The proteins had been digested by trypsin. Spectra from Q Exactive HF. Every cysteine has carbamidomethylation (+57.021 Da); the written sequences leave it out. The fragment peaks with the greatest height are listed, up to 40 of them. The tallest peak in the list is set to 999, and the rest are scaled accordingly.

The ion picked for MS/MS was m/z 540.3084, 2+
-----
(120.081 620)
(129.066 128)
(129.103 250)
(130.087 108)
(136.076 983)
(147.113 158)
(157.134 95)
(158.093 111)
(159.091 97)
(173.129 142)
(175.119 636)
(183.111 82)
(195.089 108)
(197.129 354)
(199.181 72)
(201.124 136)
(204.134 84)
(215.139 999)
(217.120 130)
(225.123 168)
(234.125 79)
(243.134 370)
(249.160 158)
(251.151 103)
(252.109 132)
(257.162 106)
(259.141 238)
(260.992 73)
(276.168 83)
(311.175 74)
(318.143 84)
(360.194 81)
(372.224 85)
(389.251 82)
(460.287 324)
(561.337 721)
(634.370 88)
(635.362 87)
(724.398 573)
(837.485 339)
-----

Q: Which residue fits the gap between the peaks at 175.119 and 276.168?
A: The observed gap, 101.049, agrees with the residue mass of threonine (T), 101.048.

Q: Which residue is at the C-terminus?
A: The residue is arginine (R).

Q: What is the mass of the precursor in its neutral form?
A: The neutral mass is 1078.602 Da, from (m/z − 1.00728) × 2.

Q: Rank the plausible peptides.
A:
* ELLYTAITR (confidence 0.99)

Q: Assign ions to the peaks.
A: {"y1": 175.119, "y2": 276.168, "y3": 389.251, "y4": 460.287, "y5": 561.337, "y6": 724.398, "y7": 837.485, "b2": 243.134, "y1-NH3": 158.093, "y2-NH3": 259.141, "y3-NH3": 372.224, "b2-H2O": 225.123, "a2": 215.139, "immonium Y": 136.076}

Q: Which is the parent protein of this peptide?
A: RecBCD enzyme subunit RecD (recD, B4F2F6, Proteus mirabilis), residues 596 to 604.

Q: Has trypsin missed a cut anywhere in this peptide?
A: It has none.